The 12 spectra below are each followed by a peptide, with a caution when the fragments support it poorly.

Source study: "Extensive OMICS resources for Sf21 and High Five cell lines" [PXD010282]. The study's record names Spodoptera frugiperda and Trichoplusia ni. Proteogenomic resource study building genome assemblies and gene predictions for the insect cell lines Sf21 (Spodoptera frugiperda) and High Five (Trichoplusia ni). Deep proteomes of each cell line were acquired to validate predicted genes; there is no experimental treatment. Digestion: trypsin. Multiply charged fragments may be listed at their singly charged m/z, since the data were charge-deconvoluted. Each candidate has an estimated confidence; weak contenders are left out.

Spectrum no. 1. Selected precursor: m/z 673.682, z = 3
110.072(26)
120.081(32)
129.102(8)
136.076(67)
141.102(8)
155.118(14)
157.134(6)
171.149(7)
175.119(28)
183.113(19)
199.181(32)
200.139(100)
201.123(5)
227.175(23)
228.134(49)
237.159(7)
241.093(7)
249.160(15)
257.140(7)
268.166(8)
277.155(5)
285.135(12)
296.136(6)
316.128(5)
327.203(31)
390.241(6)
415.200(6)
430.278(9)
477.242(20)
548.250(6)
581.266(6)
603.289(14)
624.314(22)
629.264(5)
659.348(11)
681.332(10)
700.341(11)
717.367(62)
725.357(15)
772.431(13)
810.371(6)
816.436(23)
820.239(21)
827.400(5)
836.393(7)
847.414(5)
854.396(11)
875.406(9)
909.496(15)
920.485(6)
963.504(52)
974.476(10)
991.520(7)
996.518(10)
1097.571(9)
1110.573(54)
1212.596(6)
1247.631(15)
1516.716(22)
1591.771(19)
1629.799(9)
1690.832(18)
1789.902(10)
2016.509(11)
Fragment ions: 110.07 is Imm-H; 136.08 is Imm-Y; 175.12 is y1; 199.18 is a2; 227.18 is b2; 228.13 is int LGG; 390.24 is b3; 430.28 is y4; 659.35 is y6; 772.43 is y7; 909.50 is y8; 996.52 is y9; 1097.57 is y10; 1212.60 is y11; 1516.72 is y14; 1629.80 is y15
Best candidate: LLYLGGW(kyn)DTSHLNDALAR
P(correct): 85%
Could also be: something else [15%]

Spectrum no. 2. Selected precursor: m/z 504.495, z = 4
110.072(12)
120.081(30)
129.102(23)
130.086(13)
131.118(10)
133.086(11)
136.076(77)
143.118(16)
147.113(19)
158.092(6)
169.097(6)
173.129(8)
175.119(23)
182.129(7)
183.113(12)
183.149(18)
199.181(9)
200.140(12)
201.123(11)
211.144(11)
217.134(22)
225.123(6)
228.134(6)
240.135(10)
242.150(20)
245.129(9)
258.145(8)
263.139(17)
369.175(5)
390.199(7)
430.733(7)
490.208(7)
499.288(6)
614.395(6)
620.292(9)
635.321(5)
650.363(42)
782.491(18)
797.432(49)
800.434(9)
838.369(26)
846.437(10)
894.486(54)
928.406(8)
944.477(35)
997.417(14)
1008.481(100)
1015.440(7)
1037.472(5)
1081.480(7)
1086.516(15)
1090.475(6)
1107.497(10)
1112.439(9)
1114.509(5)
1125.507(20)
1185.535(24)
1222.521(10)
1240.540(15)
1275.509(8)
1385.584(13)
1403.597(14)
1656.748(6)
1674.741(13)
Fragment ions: 129.10 is y1-H2O; 130.09 is y1-NH3; 136.08 is Imm-Y; 147.11 is y1; 225.12 is b2-NH3; 242.15 is b2; 258.15 is y2-H2O; 390.20 is y3; 499.29 is b5; 620.29 is y5; 928.41 is b8; 997.42 is b9-H2O; 1015.44 is b9; 1086.52 is a10; 1114.51 is b10; 1185.54 is b11; 1222.52 is y11-H2O; 1240.54 is y11; 1385.58 is y12-H2O; 1403.60 is y12; 1656.75 is y15-H2O; 1674.74 is y15
Best candidate: IQVTGIYDSVAPLTENEK and a calcium ion in place of two protons (+37.947 Da), position not fixed by the fragments
P(correct): 90%

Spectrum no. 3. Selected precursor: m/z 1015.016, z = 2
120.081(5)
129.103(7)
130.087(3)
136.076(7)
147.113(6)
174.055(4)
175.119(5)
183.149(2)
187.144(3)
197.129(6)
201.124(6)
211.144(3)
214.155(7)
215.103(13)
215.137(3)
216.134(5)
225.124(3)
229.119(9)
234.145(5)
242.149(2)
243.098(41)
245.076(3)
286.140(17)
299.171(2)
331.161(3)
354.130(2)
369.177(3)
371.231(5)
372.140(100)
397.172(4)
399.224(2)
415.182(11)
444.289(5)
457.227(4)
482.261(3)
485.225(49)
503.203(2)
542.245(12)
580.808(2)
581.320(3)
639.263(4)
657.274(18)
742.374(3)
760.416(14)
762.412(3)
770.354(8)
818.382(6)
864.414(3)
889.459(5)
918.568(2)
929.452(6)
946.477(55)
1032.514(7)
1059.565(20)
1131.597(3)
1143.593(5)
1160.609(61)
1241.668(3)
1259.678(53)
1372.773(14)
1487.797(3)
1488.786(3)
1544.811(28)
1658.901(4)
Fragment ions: 129.10 is y1-H2O; 130.09 is y1-NH3; 147.11 is y1; 183.15 is int PL-CO; 187.14 is int TI-CO; 197.13 is int TI-H2O; 201.12 is int VT; 211.14 is int PL; 215.10 is a2; 215.14 is int TI; 216.13 is y2-H2O; 229.12 is int VE; 234.15 is y2; 243.10 is b2; 286.14 is int LGD; 354.13 is b3-H2O; 371.23 is int VTIG; 372.14 is b3; 399.22 is int VELG; 415.18 is int ELGD; 457.23 is a4; 485.23 is b4; 503.20 is int GEC(cam)R; 542.25 is b5; 580.81 is y10++; 639.26 is b6-H2O; 657.27 is b6; 760.42 is y6; 770.35 is b7; 889.46 is y7; 929.45 is y8-NH3; 946.48 is y8; 1059.57 is y9; 1143.59 is y10-NH3; 1160.61 is y10; 1241.67 is y11-H2O; 1259.68 is y11; 1372.77 is y12; 1487.80 is y13; 1544.81 is y14
Best candidate: (fo)-DVELGDIVTIGEC(cam)RPLSK
P(correct): 90%

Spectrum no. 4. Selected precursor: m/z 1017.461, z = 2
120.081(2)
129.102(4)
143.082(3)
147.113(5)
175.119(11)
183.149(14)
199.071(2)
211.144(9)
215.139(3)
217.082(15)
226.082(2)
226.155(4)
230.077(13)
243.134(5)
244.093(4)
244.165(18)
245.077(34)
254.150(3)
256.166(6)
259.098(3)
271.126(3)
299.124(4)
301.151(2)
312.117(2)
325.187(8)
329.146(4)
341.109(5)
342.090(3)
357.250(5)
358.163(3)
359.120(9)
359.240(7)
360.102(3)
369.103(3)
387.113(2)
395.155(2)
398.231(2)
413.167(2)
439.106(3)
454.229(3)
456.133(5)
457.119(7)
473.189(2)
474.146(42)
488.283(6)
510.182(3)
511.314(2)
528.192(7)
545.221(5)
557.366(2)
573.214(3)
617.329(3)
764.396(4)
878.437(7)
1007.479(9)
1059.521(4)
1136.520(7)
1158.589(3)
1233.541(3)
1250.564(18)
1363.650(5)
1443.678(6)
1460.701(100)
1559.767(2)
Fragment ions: 120.08 is Imm-F; 175.12 is y1; 183.15 is int PI-CO; 211.14 is int PI; 217.08 is a2; 226.08 is int EN-H2O; 230.08 is int ND; 244.09 is int EN; 245.08 is b2; 325.19 is int PIN; 329.15 is int NDV; 341.11 is b3-H2O; 342.09 is b3-NH3; 359.12 is b3; 359.24 is y3; 454.23 is int PINE; 456.13 is b4-H2O; 457.12 is b4-NH3; 474.15 is b4; 488.28 is y4; 545.22 is a5; 573.21 is b5; 617.33 is y5; 764.40 is y6; 878.44 is y7; 1007.48 is y8; 1136.52 is y9; 1233.54 is y10-NH3; 1250.56 is y10; 1363.65 is y11; 1443.68 is y12-NH3; 1460.70 is y12; 1559.77 is y13
Best candidate: DENDVPINEENFEEAIR via the M+1 peak
P(correct): 99%

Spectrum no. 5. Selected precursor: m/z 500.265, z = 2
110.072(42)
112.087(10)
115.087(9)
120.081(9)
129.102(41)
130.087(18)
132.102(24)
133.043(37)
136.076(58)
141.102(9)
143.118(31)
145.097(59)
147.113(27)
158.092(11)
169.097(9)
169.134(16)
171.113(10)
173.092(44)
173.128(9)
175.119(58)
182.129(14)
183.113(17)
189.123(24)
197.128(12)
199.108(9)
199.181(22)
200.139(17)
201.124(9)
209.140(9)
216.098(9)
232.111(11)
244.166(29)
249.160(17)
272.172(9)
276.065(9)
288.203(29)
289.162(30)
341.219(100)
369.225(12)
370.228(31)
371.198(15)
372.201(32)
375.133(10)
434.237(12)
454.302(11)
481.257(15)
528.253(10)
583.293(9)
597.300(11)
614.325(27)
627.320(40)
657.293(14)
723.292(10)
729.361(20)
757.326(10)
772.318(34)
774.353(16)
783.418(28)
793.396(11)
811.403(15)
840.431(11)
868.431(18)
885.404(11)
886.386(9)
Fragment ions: 112.09 is Imm-R-NH3; 132.10 is y1; 171.11 is y2-H2O; 189.12 is y2; 216.10 is b2; 372.20 is b3; 627.32 is b6; 793.40 is b8-H2O; 811.40 is b8; 840.43 is a9; 868.43 is b9
Best candidate: SQRPTGPSGL
P(correct): 75%
Could also be: something else [25%]

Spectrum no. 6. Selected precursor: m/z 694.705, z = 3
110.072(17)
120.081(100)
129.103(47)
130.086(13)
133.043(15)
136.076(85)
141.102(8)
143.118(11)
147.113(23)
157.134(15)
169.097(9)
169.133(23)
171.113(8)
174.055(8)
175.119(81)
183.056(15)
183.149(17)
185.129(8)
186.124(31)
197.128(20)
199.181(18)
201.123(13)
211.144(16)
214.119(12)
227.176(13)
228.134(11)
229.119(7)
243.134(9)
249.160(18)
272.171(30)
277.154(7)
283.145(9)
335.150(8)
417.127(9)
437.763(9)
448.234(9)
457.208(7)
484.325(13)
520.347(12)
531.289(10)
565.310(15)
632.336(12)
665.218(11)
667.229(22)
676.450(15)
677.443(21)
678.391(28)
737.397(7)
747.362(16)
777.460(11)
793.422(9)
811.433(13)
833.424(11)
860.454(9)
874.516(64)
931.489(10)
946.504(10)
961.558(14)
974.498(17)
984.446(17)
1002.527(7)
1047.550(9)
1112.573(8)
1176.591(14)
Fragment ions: 120.08 is Imm-F; 136.08 is Imm-Y; 169.13 is int PV-CO; 175.12 is y1; 197.13 is int PV; 199.18 is a2; 201.12 is int ID-CO; 227.18 is b2; 228.13 is int LN; 229.12 is int ID; 249.16 is int YL-CO; 277.15 is int YL; 437.76 is y7++; 565.31 is y4; 678.39 is y5; 777.46 is y6; 793.42 is b7-H2O; 811.43 is b7; 874.52 is y7; 946.50 is a8; 961.56 is y8; 974.50 is b8
Best candidate: LIDRDPTYFSPVLNYLR
P(correct): 99%
Specificity: one end was not made by the enzyme

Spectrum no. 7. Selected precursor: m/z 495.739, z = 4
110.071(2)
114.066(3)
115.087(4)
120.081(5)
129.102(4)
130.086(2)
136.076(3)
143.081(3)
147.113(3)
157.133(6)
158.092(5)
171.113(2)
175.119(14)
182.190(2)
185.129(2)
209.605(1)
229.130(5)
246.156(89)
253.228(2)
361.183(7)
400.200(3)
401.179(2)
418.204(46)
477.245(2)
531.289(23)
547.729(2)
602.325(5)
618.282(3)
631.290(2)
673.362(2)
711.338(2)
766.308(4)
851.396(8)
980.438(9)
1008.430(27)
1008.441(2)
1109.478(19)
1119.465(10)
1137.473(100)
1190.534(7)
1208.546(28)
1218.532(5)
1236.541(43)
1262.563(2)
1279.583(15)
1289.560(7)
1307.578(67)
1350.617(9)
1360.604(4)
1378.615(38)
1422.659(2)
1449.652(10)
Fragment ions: 115.09 is a2; 143.08 is b2; 157.13 is int AL-CO; 158.09 is y1-NH3; 171.11 is int VA; 175.12 is y1; 185.13 is int AL; 209.61 is y4++; 229.13 is y2-NH3; 246.16 is y2; 361.18 is y3; 401.18 is y4-NH3; 418.20 is y4; 531.29 is y5; 602.33 is y6; 673.36 is y7; 766.31 is b7; 980.44 is a9; 1008.43 is b9; 1109.48 is a10; 1119.47 is b10-H2O; 1137.47 is b10; 1208.55 is a11; 1218.53 is b11-H2O; 1236.54 is b11; 1279.58 is a12; 1289.56 is b12-H2O; 1307.58 is b12; 1350.62 is a13; 1360.60 is b13-H2O; 1378.62 is b13; 1449.65 is b14
Best candidate: AAELQSQLEEVAAALGDAR with a calcium ion in place of two protons (+37.947 Da); the site is not settled
P(correct): 90%

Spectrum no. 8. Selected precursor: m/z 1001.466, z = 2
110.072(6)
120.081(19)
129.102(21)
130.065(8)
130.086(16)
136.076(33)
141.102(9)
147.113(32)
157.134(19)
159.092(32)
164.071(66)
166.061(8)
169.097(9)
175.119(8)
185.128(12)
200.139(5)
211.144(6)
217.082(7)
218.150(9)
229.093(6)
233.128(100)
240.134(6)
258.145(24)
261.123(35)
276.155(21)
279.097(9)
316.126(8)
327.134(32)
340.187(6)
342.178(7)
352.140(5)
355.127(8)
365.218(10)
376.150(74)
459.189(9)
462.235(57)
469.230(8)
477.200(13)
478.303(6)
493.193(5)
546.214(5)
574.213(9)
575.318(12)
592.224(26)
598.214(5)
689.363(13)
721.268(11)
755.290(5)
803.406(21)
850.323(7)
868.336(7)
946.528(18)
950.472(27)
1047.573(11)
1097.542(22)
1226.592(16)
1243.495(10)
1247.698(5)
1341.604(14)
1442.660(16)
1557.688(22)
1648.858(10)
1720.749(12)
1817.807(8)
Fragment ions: 120.08 is Imm-F; 129.10 is y1-H2O; 130.09 is y1-NH3; 136.08 is Imm-Y; 141.10 is int AP-CO; 147.11 is y1; 157.13 is a2; 159.09 is Imm-W; 169.10 is int AP; 185.13 is b2; 217.08 is int DT; 229.09 is int NN; 233.13 is int PY-CO; 258.15 is y2-H2O; 261.12 is int PY; 276.16 is y2; 279.10 is int YD; 342.18 is int NNI; 376.15 is int PYD; 462.24 is y3; 477.20 is int PYDT; 493.19 is int TDEF; 575.32 is y4; 592.22 is int PYDTD; 689.36 is y5; 721.27 is int PYDTDE; 803.41 is y6; 950.47 is y7; 1097.54 is y8; 1226.59 is y9; 1341.60 is y10; 1442.66 is y11; 1557.69 is y12; 1720.75 is y13; 1817.81 is y14
Best candidate: IAPYDTDEFFNNIWEK
P(correct): 99%
Specificity: one end was not made by the enzyme

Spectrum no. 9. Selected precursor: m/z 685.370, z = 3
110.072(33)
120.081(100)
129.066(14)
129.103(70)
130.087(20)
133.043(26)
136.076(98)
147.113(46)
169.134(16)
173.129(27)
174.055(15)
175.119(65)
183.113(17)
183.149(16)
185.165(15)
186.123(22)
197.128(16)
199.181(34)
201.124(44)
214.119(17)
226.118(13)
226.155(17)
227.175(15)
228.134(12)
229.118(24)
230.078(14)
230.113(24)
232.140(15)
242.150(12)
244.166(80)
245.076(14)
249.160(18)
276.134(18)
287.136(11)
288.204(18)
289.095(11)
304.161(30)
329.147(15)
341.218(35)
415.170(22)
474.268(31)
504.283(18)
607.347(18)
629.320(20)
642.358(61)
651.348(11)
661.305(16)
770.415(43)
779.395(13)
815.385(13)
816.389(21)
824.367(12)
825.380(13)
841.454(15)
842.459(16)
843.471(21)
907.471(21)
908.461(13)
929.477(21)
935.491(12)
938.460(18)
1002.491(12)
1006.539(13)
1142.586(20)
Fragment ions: 120.08 is Imm-F; 129.10 is y1-H2O; 130.09 is y1-NH3; 136.08 is Imm-Y; 147.11 is y1; 226.16 is y2-H2O; 244.17 is y2; 329.15 is int DNV; 341.22 is int QVI; 504.28 is b4; 607.35 is y5; 651.35 is b5; 907.47 is b7; 935.49 is y8; 1006.54 is b8
Best candidate: KYP(ox)VFQQVIDNVYSIPK
P(correct): 70%
Could also be: something else [30%]

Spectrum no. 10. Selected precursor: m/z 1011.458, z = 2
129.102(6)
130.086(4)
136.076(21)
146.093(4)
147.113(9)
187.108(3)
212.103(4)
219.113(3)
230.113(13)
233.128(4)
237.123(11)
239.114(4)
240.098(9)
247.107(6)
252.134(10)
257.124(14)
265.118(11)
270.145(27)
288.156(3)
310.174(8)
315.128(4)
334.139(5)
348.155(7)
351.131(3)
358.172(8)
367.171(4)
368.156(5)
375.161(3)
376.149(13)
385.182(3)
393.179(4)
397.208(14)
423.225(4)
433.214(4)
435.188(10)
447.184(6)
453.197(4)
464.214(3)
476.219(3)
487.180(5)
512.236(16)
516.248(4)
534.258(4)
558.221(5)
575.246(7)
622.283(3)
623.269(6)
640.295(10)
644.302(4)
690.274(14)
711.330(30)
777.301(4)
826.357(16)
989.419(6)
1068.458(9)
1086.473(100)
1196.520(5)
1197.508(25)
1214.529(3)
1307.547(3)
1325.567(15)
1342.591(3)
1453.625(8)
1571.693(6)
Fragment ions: 129.10 is y1-H2O; 130.09 is y1-NH3; 136.08 is Imm-Y; 147.11 is y1; 187.11 is b2; 212.10 is int TQ-H2O; 230.11 is int TQ; 237.12 is int TY-CO; 247.11 is int TY-H2O; 257.12 is int QQ; 265.12 is int TY; 270.15 is b3-H2O; 288.16 is b3; 310.17 is y2; 315.13 is int DAQ; 358.17 is int TQQ; 376.15 is int PYD; 385.18 is int QQQ; 393.18 is int YTQ; 397.21 is y3; 447.18 is int PYDA; 453.20 is int STYT; 512.24 is y4; 534.26 is b5-H2O; 575.25 is int PYDAQ; 622.28 is y5-H2O; 623.27 is y5-NH3; 640.30 is y5; 690.27 is int PYDAQD; 711.33 is y6; 826.36 is y7; 989.42 is y8; 1068.46 is y9-H2O; 1086.47 is y9; 1196.52 is y10-H2O; 1197.51 is y10-NH3; 1214.53 is y10; 1325.57 is y11-NH3; 1342.59 is y11; 1453.63 is y12-NH3; 1571.69 is y13
Best candidate: VSTYTQQQPYDAQDSYK
P(correct): 99%

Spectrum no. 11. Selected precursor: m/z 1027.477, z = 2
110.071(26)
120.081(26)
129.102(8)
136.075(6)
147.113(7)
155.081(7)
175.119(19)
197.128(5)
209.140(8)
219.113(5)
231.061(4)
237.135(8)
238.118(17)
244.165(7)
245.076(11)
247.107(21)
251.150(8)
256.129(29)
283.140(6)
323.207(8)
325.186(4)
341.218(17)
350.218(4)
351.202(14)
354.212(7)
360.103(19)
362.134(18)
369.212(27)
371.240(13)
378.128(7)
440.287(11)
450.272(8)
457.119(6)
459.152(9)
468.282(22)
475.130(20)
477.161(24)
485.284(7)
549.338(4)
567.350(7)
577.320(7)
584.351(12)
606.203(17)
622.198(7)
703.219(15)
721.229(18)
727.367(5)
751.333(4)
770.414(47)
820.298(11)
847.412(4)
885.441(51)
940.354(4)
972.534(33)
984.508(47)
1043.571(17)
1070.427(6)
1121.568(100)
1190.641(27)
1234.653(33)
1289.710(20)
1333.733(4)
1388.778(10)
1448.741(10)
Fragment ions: 110.07 is Imm-H; 120.08 is Imm-F; 175.12 is y1; 197.13 is int PV; 209.14 is int HV-CO; 219.11 is a2; 231.06 is int DD; 237.14 is int HV; 245.08 is int DE; 247.11 is b2; 251.15 is int IH; 350.22 is int VIH; 354.21 is y3-NH3; 360.10 is int DDE; 362.13 is b3; 371.24 is y3; 378.13 is int FDD; 459.15 is b4-H2O; 475.13 is int DDED; 477.16 is b4; 485.28 is y4; 584.35 is y5; 606.20 is b5; 703.22 is b6-H2O; 721.23 is b6; 770.41 is y7; 820.30 is b7; 885.44 is y8; 984.51 is y9; 1121.57 is y10; 1234.65 is y11; 1448.74 is y13
Best candidate: (fo)-AFDDEDVIHVDGEVNPVR
P(correct): 85%
Could also be: something else [15%]

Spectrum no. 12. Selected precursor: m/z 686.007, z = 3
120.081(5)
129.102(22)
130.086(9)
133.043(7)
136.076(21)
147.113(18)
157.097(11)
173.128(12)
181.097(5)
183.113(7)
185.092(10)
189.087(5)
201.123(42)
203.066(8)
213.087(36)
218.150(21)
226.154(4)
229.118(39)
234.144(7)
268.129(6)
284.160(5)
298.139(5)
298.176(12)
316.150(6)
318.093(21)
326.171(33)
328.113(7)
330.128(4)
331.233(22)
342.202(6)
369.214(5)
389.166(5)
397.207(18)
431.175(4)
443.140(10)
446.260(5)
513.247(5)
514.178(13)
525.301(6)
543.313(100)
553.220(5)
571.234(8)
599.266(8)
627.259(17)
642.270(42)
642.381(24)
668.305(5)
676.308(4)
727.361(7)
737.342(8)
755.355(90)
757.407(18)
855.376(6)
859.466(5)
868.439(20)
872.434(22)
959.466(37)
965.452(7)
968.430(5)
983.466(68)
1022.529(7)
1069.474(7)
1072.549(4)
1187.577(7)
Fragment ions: 129.10 is y1-H2O; 130.09 is y1-NH3; 147.11 is y1; 185.09 is int PD-CO; 201.12 is y2-NH3; 203.07 is int SD; 213.09 is int PD; 218.15 is y2; 226.15 is b2; 229.12 is int ID; 298.14 is int DLS-H2O; 316.15 is int DLS; 318.09 is int SDD; 326.17 is int PDI; 328.11 is int PDD; 330.13 is int DDV; 331.23 is y3; 342.20 is int LID; 397.21 is int PDIA; 431.18 is int DLSD; 443.14 is int PDDD; 446.26 is y4; 514.18 is int PDDDA; 525.30 is y5-H2O; 543.31 is y5; 553.22 is b5-H2O; 571.23 is b5; 627.26 is int PDDDAL; 642.27 is b6; 642.38 is y6; 727.36 is a7; 737.34 is b7-H2O; 755.36 is b7; 757.41 is y7; 868.44 is b8; 872.43 is y8; 959.47 is y9; 965.45 is b9-H2O; 983.47 is b9; 1072.55 is y10; 1187.58 is y11
Best candidate: KPDDDALIDLSDDVPDIAK via the M+1 peak
P(correct): 99%